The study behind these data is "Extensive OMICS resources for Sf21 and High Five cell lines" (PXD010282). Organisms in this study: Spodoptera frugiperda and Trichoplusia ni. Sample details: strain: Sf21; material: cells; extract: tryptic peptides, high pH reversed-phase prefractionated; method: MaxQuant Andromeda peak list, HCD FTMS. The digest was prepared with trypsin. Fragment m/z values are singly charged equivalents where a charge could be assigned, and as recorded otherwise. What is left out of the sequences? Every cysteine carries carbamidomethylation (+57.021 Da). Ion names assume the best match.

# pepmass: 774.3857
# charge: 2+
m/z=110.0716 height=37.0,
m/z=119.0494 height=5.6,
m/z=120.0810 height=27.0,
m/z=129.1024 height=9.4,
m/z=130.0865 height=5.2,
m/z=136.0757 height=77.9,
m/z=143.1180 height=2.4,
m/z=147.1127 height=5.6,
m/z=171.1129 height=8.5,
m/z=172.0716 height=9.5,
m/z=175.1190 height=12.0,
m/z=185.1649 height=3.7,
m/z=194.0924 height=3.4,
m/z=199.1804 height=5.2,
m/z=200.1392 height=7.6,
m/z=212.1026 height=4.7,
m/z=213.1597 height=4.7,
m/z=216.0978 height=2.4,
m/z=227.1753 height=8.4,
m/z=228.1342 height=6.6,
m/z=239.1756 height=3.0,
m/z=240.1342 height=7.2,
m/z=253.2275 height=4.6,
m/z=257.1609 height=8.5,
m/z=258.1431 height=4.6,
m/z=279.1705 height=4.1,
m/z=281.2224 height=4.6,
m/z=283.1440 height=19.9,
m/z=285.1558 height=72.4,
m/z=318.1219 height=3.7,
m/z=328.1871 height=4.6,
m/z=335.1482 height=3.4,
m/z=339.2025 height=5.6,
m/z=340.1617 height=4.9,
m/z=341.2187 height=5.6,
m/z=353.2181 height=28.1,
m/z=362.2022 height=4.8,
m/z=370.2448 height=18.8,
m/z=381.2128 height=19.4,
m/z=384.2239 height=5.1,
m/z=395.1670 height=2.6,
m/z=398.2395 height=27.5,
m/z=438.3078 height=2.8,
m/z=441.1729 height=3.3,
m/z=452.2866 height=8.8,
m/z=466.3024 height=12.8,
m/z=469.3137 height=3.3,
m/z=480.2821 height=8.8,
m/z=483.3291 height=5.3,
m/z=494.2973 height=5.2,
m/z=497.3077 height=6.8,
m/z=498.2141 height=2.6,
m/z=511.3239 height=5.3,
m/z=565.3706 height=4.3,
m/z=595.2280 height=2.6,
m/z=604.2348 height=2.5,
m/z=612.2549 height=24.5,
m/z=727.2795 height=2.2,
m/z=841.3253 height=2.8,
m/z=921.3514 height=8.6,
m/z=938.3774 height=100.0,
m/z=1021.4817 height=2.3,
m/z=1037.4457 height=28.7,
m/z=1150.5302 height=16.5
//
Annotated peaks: [(175.1190, "y1 +R"), (335.1482, "y2 +C"), (498.2141, "y3 +Y"), (612.2549, "y4 +N"), (727.2795, "y5 +D"), (841.3253, "y6 +N"), (938.3774, "y7 +P"), (1037.4457, "y8 +V"), (1150.5302, "y9 +L"), (171.1129, "b2 +IG"), (285.1558, "b3 +N"), (398.2395, "b4 +L"), (511.3239, "b5 +L"), (318.1219, "y2-NH3"), (595.2280, "y4-NH3"), (921.3514, "y7-NH3"), (381.2128, "b4-NH3"), (494.2973, "b5-NH3"), (143.1180, "a2"), (257.1609, "a3"), (370.2448, "a4"), (483.3291, "a5"), (172.0716, "internal GN"), (185.1649, "internal LV-CO"), (199.1804, "internal LL-CO"), (200.1392, "internal NL-CO"), (212.1026, "internal PN"), (213.1597, "internal LV"), (227.1753, "internal LL"), (228.1342, "internal NL"), (341.2187, "internal NLL"), (441.1729, "internal PNDN"), (604.2348, "internal PNDNY"), (136.0757, "imm(Y)")]
Best candidate: IGNLLVPNDNYCR
P(correct): 99%
Also possible: -
Modified residues: only the fixed ones
Cleavages seen: 11 of 12
Precursor neutral mass: 1546.757 Da